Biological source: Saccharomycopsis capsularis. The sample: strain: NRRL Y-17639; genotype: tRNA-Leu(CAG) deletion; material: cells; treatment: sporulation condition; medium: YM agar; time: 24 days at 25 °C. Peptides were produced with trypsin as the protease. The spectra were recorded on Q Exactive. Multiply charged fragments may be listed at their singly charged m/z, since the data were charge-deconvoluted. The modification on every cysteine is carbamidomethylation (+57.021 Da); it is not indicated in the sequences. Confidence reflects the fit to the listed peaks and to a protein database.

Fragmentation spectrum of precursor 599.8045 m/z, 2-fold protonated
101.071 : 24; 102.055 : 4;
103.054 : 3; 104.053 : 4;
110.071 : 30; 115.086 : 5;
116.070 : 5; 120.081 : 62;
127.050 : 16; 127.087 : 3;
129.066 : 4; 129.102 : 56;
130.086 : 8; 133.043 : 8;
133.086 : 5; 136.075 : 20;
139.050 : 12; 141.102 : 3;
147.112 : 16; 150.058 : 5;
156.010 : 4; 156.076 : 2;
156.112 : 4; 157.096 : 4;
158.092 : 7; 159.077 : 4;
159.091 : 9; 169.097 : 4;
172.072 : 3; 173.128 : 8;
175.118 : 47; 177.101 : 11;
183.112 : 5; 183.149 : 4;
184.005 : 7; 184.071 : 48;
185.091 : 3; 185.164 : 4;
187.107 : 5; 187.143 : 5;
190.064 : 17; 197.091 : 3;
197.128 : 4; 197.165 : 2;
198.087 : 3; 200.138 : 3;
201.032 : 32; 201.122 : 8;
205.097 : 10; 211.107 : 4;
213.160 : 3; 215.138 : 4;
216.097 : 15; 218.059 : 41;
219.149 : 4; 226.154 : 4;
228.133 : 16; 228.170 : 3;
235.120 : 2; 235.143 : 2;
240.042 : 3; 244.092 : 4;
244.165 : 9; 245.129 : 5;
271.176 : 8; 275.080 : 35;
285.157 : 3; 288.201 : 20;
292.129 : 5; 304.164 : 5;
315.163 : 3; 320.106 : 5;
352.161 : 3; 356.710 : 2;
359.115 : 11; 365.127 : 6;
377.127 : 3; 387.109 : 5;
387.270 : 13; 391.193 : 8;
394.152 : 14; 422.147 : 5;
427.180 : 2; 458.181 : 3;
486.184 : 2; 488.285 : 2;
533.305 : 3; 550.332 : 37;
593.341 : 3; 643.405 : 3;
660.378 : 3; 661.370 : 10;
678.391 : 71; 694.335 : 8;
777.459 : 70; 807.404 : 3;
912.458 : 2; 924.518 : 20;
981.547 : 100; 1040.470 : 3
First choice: GCGFVQYVLR
Match confidence: 99%
PTMs: only the fixed ones; Elemental formula: C54H83N15O14S; Calculated monoisotopic mass: 1197.5965 Da; Intensity explained: 59%; Bond coverage: 8 of 9; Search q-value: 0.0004; Protein match: Nam8 protein (DASC09_062030, A0AAV5QWE2); Position in protein: 343-352; Measured neutral mass: 1197.594 Da; Order taken from the database: G1-C2
Annotation:
| m/z | ion |
|---|---|
| 981.547 | y8+ |
| 678.391 | y5+ |
| 777.459 | y6+ |
| 120.081 | Imm-F |
| 175.118 | y1+ |
| 218.059 | b2+ |
| 550.332 | y4+ |
| 275.080 | b3+ |
| 101.071 | Imm-Q |
| 924.518 | y7+ |
| 288.201 | y2+ |
| 136.075 | Imm-Y |
| 190.064 | a2+ |
| 228.133 | int VQ |
| 394.152 | a4+ |
| 387.270 | y3+ |
| 177.101 | int GF-CO |
| 661.370 | y5-NH3+ |
| 205.097 | int GF |
| 391.193 | int VQY |
| 133.043 | Imm-C(cam) |
| 271.176 | y2-NH3+ |
| 158.092 | y1-NH3+ |
| 365.127 | int CGF |
| 304.164 | int GFV |
| 422.147 | b4+ |
| 292.129 | int QY |
| 185.164 | int VL-CO |
| 213.160 | int VL |
| 200.138 | int VQ-CO |
| 533.305 | y4-NH3+ |